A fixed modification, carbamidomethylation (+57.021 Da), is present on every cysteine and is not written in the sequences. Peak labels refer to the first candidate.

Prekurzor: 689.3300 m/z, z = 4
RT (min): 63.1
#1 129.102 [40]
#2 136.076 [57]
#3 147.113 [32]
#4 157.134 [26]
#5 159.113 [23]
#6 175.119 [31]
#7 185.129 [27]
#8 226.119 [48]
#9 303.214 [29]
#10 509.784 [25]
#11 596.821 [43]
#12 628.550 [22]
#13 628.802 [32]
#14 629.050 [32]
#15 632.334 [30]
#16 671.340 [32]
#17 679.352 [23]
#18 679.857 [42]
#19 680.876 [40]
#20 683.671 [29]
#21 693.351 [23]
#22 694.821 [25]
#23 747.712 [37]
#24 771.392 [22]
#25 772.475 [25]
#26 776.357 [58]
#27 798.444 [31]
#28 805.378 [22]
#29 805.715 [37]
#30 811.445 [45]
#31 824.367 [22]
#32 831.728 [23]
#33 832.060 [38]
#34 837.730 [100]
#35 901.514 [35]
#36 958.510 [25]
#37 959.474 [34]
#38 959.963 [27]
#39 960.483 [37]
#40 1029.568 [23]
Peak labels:
y1: 147.113
y8: 824.367
y13++: 694.821
y14++: 776.357
y18++: 959.474
y23+++: 805.378
y24+++: 837.730
y24++++: 628.550
b24+++: 831.728
y1-H2O: 129.102
b2-H2O: 226.119
imm Y: 136.076
y24++++ iso1: 628.802
y24++++ iso2: 629.050
y23+++ iso1: 805.715
b24+++ iso1: 832.060
Assignment: [Carbamyl]-SLPSGSHQGPVIYAQLDHSGGHHSDK (0.90)
Formula: C117H176N38O40; Taxon: Homo sapiens; Observed mass: 2753.291 Da; Order not fixed by the main ion series: S1-L2, S4-Q8, G9-I12, A14-H18, S19-S24

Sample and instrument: Source organism: Homo sapiens. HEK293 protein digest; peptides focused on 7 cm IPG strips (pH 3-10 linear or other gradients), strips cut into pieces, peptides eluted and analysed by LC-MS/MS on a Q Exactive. Recorded for this sample: run type: fraction series; strain: HEK293; material: cells; dose: 250 µg peptide; fraction: 05. Digestion of the proteins employed trypsin. Fragmentation technique: HCD.